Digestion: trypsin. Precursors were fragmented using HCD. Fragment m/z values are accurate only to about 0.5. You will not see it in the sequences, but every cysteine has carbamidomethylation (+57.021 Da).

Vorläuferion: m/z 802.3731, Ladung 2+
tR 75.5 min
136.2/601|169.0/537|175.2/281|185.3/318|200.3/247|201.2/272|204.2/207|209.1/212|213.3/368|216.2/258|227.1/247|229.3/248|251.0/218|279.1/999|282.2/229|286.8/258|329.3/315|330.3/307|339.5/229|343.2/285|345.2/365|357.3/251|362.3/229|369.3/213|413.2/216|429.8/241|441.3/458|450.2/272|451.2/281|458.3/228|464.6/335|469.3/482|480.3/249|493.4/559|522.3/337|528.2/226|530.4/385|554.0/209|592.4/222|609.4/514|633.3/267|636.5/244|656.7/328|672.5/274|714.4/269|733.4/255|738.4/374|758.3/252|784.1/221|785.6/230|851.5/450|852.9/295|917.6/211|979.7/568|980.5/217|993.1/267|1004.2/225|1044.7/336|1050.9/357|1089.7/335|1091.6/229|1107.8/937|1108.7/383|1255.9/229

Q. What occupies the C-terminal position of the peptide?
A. R (arginine).

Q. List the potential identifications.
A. YDAFGAQLESPYSR
How sure: high

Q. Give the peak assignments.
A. b2 (279.1), y10 (1107.8), y8 (979.7), y5 (609.4), a4 (469.3), y7 (851.5), y10 M+1 (1108.7), y6 (738.4), y4 (522.3), y1 (175.2), b4-NH3 (480.3), y5-NH3 (592.4), y8 M+1 (980.5)

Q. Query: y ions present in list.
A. y1, y4, y5, y6, y7, y8 and y10.

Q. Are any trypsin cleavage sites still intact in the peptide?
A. Missed sites: 0.

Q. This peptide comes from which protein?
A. Glucose-6-phosphate 1-dehydrogenase (zwf, Q9RU01), residues 508 to 521.